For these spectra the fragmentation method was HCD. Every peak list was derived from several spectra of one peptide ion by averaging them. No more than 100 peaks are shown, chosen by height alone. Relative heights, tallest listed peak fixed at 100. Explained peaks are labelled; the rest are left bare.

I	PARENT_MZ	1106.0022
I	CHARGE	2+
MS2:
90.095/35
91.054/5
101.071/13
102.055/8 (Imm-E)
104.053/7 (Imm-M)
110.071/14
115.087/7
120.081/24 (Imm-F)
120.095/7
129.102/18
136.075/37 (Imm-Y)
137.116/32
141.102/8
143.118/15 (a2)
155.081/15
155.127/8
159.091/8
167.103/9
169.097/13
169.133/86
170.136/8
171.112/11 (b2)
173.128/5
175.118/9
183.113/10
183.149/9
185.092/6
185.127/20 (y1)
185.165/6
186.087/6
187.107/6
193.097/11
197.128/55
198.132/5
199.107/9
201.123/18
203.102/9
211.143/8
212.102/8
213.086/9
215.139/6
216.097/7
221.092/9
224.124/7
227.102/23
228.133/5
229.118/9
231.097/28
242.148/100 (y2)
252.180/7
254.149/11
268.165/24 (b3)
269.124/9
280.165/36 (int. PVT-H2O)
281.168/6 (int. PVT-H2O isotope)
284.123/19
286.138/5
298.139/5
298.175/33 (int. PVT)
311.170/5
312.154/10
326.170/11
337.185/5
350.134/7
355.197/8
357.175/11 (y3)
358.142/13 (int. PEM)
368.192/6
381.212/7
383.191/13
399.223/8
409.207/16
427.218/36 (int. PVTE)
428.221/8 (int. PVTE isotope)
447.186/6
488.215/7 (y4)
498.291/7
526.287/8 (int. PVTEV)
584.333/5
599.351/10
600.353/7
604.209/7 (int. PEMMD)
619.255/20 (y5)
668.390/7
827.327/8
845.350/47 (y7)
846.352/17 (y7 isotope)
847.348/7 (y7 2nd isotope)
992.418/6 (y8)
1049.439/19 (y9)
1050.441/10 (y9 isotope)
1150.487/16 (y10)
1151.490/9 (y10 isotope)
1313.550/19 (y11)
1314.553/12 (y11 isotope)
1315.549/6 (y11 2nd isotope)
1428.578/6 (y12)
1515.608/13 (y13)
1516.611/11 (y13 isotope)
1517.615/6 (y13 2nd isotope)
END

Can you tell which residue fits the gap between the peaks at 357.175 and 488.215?
Between the peaks lies a gap of 131.040, matching methionine (M), for which the residue mass is 131.040.

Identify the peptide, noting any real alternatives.
1) GLPVTEVSDYTGFPEMMDGR(+10) [99%]

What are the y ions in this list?
y1, y2, y3, y4, y5, y7, y8, y9, y10, y11, y12 and y13.